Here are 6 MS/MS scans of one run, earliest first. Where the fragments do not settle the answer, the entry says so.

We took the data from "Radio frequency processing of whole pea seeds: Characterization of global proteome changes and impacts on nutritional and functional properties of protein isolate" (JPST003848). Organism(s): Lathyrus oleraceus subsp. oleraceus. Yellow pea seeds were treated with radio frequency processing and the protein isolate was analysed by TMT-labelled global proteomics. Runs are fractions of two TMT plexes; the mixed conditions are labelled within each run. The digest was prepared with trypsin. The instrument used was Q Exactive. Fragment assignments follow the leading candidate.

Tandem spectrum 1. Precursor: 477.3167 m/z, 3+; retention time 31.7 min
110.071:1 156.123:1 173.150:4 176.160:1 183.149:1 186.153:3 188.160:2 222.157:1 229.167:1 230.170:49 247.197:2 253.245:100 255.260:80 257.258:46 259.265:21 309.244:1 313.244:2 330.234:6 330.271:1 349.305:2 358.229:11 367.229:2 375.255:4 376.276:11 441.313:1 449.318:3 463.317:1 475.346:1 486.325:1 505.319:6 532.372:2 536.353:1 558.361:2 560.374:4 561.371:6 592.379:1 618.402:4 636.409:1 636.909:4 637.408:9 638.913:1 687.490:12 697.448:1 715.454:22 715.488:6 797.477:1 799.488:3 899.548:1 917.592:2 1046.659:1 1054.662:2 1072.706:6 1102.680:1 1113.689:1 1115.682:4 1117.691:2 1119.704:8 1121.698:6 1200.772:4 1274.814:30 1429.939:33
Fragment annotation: y1+ 376.276, y3+ 618.402, y4+ 715.454, y5+ 1072.706, b2+ 358.229, b3+ 715.488, b6+ 1054.662, y4-H2O+ 697.448, a2+ 330.234, a3+ 687.490, parent+ 1429.939, intact tag 230.170
Shortlist:
1) [TMT6plex]-AGK[TMT6plex]PEIK[TMT6plex] [toss-up, 50%]

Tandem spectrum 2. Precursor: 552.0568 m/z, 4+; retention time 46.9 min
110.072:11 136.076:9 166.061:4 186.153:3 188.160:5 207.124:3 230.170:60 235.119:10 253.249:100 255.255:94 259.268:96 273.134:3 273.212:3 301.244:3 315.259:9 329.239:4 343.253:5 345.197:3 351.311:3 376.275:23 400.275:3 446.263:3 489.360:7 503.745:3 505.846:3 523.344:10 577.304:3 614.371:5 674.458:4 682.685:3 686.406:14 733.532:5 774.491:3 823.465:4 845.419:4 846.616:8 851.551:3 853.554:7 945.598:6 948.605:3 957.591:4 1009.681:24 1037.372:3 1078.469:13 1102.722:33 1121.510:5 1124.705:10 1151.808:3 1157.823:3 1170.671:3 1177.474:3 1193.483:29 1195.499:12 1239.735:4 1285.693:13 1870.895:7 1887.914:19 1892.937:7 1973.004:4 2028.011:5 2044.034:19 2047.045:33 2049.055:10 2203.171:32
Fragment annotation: y1+ 376.275, y2+ 523.344, y3+ 686.406, y4+ 823.465, b1+ 345.197, b6+ 1170.671, b7+ 1285.693, a2+ 674.458, imm(H) 110.072, imm(Y) 136.076, intact tag 230.170
Shortlist:
1) [TMT6plex]-DK[TMT6plex]PWANDPHYFK[TMT6plex] [very likely, 90%]
Stretches of unproven order: K2-N6

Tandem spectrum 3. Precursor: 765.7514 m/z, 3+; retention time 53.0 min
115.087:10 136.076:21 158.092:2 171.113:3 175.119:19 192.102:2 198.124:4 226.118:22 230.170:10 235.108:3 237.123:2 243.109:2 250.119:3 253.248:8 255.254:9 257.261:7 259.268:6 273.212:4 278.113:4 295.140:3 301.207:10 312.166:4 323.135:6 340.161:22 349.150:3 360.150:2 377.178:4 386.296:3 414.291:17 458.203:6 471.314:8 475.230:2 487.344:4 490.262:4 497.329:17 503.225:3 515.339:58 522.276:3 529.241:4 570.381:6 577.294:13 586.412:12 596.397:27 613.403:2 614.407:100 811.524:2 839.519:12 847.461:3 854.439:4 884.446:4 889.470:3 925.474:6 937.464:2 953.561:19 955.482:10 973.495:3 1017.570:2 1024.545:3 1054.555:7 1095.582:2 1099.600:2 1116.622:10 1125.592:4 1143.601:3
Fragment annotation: no ion series assigned
Shortlist: unknown

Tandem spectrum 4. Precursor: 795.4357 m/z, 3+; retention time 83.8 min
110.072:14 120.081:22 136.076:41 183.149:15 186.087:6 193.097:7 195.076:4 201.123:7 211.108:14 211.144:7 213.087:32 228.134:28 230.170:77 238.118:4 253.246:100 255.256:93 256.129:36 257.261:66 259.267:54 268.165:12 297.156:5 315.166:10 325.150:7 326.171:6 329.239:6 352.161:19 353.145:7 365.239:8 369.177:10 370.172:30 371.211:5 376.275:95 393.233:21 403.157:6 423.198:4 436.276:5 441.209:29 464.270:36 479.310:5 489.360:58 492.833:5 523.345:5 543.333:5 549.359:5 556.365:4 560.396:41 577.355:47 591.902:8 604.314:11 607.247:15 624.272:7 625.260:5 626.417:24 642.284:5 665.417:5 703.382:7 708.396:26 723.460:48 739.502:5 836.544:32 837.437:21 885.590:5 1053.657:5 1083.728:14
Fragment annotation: y1+ 376.275, y4+ 665.417, b4+ 604.314, b5+ 703.382, y3-NH3+ 577.355, imm(F) 120.081, imm(Y) 136.076, intact tag 230.170
Shortlist:
1) [TMT6plex]-STGEVMGIDPLYNIAFAK[TMT6plex] [long shot, 25%]
Probably co-isolated: [TMT6plex]-YALMEM[Oxidation]GYDSPDLPIGMVTNLHLK[TMT6plex] (4+), giving b2+ 464.270, y2+ 489.360, y3+ 626.417, b4+ 708.396, y4+ 739.502, b5+ 837.437, y7+ 1053.657

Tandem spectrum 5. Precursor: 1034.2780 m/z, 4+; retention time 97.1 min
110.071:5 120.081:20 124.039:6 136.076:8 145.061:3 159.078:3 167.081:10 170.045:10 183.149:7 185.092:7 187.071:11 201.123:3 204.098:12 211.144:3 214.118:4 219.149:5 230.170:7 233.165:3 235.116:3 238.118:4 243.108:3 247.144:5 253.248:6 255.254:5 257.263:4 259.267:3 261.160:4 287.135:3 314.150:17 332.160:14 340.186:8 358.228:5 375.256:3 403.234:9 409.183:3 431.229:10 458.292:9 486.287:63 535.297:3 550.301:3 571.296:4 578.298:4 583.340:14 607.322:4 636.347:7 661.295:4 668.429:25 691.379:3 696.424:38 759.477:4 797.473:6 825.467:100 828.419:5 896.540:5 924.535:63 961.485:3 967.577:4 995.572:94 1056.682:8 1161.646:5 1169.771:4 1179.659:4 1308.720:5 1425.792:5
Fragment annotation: no ion series assigned
Shortlist: no reliable match

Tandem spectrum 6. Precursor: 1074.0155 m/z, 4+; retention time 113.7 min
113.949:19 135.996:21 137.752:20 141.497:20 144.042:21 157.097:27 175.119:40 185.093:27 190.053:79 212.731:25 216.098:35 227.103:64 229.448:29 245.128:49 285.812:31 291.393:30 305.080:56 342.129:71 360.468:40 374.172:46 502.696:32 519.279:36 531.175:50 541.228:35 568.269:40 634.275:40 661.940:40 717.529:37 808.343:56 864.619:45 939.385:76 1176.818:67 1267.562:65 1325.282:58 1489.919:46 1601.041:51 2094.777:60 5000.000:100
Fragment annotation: y1+ 175.119, y5+ 634.275, y7+ 808.343, y8+ 939.385, y11+ 1267.562, b1+ 190.053, b2+ 305.080, b4+ 531.175, DPE internal 342.129, PFE internal 374.172
Shortlist:
1) [Acetyl]-M[Oxidation]DPESTQLQQSQLAAILGADPSPFESLISQLMSSSNEER [toss-up, 60%]